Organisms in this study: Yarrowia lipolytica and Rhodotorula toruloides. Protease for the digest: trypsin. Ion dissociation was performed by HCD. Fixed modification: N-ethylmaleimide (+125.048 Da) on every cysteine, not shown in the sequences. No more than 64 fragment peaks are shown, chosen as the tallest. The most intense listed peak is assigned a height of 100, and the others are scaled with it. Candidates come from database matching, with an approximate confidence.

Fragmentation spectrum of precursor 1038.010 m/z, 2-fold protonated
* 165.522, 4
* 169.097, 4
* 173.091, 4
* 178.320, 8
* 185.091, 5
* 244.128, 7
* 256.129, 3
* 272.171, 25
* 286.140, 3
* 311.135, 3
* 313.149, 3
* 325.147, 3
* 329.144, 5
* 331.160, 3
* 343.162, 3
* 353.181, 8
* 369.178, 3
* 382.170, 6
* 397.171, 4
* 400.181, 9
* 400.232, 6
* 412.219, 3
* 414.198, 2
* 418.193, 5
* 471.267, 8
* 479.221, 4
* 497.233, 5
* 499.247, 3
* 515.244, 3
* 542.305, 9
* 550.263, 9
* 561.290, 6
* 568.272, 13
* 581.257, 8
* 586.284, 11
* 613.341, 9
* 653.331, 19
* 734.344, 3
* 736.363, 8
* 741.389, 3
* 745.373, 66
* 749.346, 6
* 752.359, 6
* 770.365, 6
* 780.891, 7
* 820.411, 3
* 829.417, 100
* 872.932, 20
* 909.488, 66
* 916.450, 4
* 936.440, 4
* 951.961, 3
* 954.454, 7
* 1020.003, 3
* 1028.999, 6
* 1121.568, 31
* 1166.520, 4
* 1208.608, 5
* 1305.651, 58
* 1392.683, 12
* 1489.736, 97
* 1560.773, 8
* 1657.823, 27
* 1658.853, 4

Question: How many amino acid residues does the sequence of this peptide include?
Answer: A total of 22 residues.

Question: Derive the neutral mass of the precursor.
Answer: Mass (neutral) 2074.005 Da, computed as (m/z − 1.00728) × 2.

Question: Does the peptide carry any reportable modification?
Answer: No, none to report.

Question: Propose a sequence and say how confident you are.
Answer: TAASSPAPSPSPDPAQAAAQPR
Estimated confidence: 99%

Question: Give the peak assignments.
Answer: [(169.097, "PA internal"), (173.091, "b2"), (185.091, "SP internal"), (244.128, "b3"), (256.129, "SPA internal"), (272.171, "y2"), (313.149, "b4-H2O"), (331.160, "b4"), (343.162, "ASSP internal"), (353.181, "SPAP internal"), (369.178, "PSPS internal"), (397.171, "PSPD internal"), (400.181, "b5-H2O"), (400.232, "y3"), (418.193, "b5"), (471.267, "y4"), (497.233, "b6-H2O"), (515.244, "b6"), (542.305, "y5"), (561.290, "y11++"), (568.272, "b7-H2O"), (581.257, "PSPSPD internal"), (586.284, "b7"), (613.341, "y6"), (653.331, "y13++"), (736.363, "y15-H2O++"), (745.373, "y15++"), (752.359, "b9-H2O"), (770.365, "b9"), (780.891, "y16++"), (820.411, "y17-H2O++"), (829.417, "y17++"), (872.932, "y18++"), (909.488, "y9"), (916.450, "y19++"), (936.440, "b11-H2O"), (951.961, "y20++"), (954.454, "b11"), (1028.999, "precursor-H2O++"), (1121.568, "y11"), (1166.520, "b13"), (1208.608, "y12"), (1305.651, "y13"), (1392.683, "y14"), (1489.736, "y15"), (1560.773, "y16"), (1657.823, "y17")]